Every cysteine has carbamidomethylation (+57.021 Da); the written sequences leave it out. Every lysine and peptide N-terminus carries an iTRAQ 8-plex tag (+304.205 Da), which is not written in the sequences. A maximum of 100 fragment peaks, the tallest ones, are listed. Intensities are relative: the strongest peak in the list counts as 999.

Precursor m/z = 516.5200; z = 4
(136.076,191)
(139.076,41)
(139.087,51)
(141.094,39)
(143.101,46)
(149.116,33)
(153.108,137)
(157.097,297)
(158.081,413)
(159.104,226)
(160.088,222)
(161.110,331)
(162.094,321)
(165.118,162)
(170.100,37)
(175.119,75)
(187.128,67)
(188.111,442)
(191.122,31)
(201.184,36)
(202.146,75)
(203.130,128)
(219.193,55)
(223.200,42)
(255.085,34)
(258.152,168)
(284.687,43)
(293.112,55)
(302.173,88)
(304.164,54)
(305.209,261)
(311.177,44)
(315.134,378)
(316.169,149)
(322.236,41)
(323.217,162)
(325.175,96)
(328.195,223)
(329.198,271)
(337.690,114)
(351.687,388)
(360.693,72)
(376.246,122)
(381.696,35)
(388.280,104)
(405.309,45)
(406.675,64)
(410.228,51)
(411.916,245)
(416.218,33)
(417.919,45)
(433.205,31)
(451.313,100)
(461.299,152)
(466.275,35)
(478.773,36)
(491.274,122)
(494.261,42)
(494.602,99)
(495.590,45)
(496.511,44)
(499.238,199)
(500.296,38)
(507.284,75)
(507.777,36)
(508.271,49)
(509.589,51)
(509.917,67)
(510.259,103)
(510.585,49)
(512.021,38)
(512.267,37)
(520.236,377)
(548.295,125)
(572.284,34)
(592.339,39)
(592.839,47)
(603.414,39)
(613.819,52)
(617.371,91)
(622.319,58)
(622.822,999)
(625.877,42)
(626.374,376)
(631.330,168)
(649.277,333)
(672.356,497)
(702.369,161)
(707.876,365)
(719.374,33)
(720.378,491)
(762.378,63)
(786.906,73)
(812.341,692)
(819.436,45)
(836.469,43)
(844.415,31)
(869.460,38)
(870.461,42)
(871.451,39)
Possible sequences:
1. ADGTAVKYESEER [90%]
Mods: only the fixed ones; Molecular formula: C74[13C]14H143N23[15N]2O31; Error: -13.7 ppm; Matched intensity: 44%; From protein: Thioredoxin domain-containing protein (PTTT1_LOCUS42980, A0A8J9TVJ6); Position in protein: 101-113; Organism: Phaeodactylum tricornutum; Precursor neutral mass: 2062.051 Da
Peaks accounted for: 622.822 (y7++) | 812.341 (y6) | 672.356 (y8++) | 720.378 (b5) | 520.236 (y4) | 626.374 (b7++) | 707.876 (y9++) | 649.277 (y5) | 305.209 (tag ion) | 136.076 (Imm-Y) | 631.330 (b4-H2O) | 702.369 (b5-H2O) | 548.295 (b3) | 491.274 (b2) | 376.246 (b1) | 617.371 (b7-H2O++) | 175.119 (y1) | 786.906 (y11++) | 406.675 (y6++) | 293.112 (int(YE)) | 304.164 (y2) | 613.819 (y7-H2O++) | 819.436 (b6) | 603.414 (int(AVK)) | 871.451 (b11-H2O++) | 512.021 (p-H2O++++) | 512.267 (p-NH3++++) | 844.415 (y12++) | 433.205 (y3)

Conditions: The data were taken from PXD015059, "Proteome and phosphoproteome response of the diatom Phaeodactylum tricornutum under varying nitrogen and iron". The sample was prepared from Phaeodactylum tricornutum. The peptides come from proteins digested with trypsin. Acquisition was done on LTQ Orbitrap Velos.